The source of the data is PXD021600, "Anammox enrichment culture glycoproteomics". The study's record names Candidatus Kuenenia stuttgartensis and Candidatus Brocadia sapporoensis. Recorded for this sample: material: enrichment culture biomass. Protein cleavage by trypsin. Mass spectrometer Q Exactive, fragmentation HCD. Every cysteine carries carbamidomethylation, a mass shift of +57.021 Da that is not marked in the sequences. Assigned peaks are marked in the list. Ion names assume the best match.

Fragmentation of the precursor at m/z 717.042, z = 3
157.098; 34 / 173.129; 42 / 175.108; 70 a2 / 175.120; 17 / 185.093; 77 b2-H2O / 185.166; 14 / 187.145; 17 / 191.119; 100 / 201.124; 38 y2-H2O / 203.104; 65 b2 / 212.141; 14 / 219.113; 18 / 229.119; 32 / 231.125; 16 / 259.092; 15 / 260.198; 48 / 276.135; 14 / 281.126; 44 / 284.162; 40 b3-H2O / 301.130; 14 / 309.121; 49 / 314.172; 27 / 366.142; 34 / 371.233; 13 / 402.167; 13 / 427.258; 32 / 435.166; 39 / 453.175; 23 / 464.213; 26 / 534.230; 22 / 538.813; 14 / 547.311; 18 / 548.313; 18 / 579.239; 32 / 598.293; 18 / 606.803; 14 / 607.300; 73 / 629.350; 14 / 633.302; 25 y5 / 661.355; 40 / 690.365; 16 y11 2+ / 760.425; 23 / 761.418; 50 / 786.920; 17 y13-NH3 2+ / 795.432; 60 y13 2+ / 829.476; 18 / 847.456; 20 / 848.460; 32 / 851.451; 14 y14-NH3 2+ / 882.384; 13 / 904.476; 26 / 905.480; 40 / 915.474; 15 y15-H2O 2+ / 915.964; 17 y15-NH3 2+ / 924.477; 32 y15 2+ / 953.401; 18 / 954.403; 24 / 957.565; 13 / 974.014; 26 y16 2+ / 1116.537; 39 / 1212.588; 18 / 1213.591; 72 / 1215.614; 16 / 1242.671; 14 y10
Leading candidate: TTVEEPIHIRPDKHYNSI
Conf.: 90%
Alternatives: n/a
Elemental formula: C95H149N27O30; Calculated monoisotopic mass: 2148.0964 Da; Matched intensity: 28%; Backbone bonds with an ion: 6 of 17; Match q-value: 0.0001; From protein: Nitrite oxidoreductase subunit B (narH, Q1PZD5)